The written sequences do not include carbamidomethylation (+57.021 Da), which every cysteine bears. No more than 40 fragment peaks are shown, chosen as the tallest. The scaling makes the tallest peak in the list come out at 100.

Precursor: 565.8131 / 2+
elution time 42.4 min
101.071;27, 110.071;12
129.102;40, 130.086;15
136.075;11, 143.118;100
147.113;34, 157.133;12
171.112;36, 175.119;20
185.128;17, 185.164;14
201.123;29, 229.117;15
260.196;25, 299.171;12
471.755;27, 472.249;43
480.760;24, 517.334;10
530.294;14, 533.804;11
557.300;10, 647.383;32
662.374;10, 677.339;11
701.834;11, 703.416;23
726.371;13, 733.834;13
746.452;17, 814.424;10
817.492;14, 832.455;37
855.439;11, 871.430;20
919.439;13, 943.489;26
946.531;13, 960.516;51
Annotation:
* 101.071 = imm Q
* 129.102 = y_1-H2O
* 130.086 = y_1-NH3
* 143.118 = a_2
* 147.113 = y_1
* 171.112 = b_2
* 260.196 = y_2
* 299.171 = b_3
* 471.755 = y_7-H2O(2+)
* 472.249 = y_7-NH3(2+)
* 480.760 = y_7(2+)
* 517.334 = y_4
* 530.294 = y_8(2+)
* 557.300 = prec-NH3(2+)
* 703.416 = y_5
* 832.455 = y_6
* 871.430 = b_7
* 943.489 = y_7-NH3
* 960.516 = y_7
Matches:
  AVQEWKEIK (prob. 0.99)
Modified residues: none
Molecular formula: C52H83N13O15
Calculated mass: 1129.6132 Da
Precursor mass error: -1.3 ppm
Bond coverage: 7 of 8
Observed mass: 1129.612 Da

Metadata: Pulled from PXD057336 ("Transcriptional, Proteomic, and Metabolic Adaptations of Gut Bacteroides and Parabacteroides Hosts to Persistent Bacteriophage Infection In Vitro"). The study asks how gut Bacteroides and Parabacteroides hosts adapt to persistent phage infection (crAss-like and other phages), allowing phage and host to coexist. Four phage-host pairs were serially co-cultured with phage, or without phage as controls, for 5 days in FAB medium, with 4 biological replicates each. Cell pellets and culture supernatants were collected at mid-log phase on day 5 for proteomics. The protein sample was treated with trypsin for digestion. Run on Orbitrap Exploris 480, fragmented with HCD.